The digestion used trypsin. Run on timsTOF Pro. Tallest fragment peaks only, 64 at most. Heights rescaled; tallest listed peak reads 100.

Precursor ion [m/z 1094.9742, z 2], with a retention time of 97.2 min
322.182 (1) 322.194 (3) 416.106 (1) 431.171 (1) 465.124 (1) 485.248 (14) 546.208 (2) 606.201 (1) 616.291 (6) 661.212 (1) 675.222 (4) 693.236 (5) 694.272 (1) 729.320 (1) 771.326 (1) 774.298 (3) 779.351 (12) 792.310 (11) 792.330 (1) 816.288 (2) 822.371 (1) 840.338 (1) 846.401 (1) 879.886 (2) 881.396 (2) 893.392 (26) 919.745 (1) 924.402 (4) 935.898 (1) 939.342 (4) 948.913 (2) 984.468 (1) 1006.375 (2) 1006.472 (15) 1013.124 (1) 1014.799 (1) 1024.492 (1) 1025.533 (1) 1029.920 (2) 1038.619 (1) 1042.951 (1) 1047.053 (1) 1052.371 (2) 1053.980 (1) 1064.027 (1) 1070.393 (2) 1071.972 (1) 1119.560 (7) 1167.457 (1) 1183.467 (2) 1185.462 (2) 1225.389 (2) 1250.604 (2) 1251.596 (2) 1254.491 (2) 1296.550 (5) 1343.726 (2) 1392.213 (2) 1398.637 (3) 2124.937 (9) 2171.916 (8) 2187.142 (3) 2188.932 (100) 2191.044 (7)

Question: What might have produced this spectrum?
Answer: DLDSDM(ox)VM(ox)MLINYMYFR
Certainty: high

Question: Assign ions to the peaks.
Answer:
y2: 322.182
b4: 431.171
internal-DSDM(ox): 465.124
y3: 485.248
b5: 546.208
y4: 616.291
b6-H2O: 675.222
b6: 693.236
b7-H2O: 774.298
y5: 779.351
b7: 792.310
y12^2: 822.371
y13^2: 879.886
y6: 893.392
b8: 939.342
b9-CH4SO: 1006.375
y7: 1006.472
b9-H2O: 1052.371
b9: 1070.393
y8: 1119.560
b10: 1183.467
y9: 1250.604
b11: 1296.550
precursor: 2188.932